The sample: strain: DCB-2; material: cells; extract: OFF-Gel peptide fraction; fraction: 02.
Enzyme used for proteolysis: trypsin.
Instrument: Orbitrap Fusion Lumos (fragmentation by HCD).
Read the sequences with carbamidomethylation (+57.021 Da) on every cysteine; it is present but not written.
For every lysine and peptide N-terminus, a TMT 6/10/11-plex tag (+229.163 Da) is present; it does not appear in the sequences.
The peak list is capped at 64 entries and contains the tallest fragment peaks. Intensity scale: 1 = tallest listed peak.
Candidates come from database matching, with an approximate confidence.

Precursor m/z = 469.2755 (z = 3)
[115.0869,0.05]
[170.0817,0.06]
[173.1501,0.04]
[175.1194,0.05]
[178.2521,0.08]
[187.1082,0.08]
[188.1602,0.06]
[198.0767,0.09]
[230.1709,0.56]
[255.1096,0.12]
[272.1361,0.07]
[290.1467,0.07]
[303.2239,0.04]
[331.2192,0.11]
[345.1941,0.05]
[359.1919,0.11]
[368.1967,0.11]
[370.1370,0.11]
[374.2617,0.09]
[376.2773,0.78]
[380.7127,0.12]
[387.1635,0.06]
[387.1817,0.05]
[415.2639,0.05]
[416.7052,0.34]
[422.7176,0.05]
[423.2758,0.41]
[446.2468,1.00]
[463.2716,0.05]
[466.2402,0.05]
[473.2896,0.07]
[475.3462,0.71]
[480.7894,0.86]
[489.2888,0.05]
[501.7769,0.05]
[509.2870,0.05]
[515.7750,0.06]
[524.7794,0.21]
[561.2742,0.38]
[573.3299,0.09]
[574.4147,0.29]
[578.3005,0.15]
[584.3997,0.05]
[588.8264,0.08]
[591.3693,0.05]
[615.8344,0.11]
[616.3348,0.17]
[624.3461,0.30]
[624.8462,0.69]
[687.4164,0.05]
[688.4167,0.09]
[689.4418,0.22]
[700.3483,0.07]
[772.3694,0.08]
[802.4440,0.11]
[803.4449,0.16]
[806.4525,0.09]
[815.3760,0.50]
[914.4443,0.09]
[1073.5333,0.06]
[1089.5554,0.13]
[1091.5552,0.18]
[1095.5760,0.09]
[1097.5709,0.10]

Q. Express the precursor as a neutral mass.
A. The neutral mass is 1404.805 Da, from (m/z − 1.00728) × 3.

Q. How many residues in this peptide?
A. 8 residues in total.

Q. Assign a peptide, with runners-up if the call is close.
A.
1) TDDRDVVK (prob. 99%)

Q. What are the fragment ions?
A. b2 = 446.2468; y6²⁺ = 480.7894; y1 = 376.2773; y2 = 475.3462; whole tag = 230.1709; b5-NH3 = 815.3760; y5²⁺ = 423.2758; b3 = 561.2742; b5²⁺ = 416.7052; y3 = 574.4147; y4 = 689.4418; b1 = 331.2192; b4²⁺ = 359.1919; b6-NH3 = 914.4443; b4-NH3 = 700.3483; internal DR = 272.1361; b7²⁺ = 515.7750; internal DDR = 387.1635; precursor-H2O³⁺ = 463.2716; b6²⁺ = 466.2402; a1 = 303.2239

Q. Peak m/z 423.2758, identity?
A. The signal at m/z 423.2758 corresponds to y5²⁺, namely the last 5 residues (RDVVK), charge 2+.

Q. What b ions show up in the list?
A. b1, b2, b3, b4, b5, b6 and b7.